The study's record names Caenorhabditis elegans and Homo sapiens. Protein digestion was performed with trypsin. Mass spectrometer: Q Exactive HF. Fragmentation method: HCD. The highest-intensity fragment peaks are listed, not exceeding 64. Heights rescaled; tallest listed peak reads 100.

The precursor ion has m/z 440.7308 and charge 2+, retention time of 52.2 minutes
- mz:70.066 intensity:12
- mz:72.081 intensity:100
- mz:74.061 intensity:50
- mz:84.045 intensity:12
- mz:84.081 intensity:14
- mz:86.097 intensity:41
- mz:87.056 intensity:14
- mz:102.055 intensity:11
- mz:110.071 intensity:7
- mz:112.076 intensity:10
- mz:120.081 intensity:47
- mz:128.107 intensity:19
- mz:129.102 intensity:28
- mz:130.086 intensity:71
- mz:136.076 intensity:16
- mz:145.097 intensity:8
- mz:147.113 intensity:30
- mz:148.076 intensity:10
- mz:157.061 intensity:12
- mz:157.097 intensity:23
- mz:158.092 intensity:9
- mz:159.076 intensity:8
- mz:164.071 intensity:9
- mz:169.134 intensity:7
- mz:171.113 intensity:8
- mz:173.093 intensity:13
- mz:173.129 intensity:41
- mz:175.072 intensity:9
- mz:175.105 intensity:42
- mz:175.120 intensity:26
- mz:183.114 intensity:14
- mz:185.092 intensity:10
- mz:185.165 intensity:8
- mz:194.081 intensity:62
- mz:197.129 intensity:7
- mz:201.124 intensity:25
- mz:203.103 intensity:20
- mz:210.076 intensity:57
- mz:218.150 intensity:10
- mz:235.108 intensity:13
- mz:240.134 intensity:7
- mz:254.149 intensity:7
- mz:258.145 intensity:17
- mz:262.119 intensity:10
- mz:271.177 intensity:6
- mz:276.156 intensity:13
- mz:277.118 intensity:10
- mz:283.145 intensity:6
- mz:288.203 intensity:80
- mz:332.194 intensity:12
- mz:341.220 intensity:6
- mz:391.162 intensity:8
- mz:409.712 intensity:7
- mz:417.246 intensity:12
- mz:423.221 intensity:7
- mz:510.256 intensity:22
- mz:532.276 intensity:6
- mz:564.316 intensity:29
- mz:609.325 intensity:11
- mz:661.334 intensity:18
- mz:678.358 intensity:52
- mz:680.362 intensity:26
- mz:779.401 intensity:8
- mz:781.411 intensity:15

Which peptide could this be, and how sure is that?
TTNFEIR (high)

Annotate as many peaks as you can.
- 175.12: y1
- 288.20: y2
- 417.25: y3
- 564.32: y4
- 678.36: y5
- 779.40: y6
- 203.10: b2
- 158.09: y1-NH3
- 271.18: y2-NH3
- 661.33: y5-NH3
- 185.09: b2-H2O
- 74.06: a1
- 391.16: internal-NFE
- 84.05: imm E-H2O
- 86.10: imm L/I
- 87.06: imm N
- 102.06: imm E
- 120.08: imm F

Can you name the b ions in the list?
b2.

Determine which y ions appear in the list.
y1, y2, y3, y4, y5 and y6.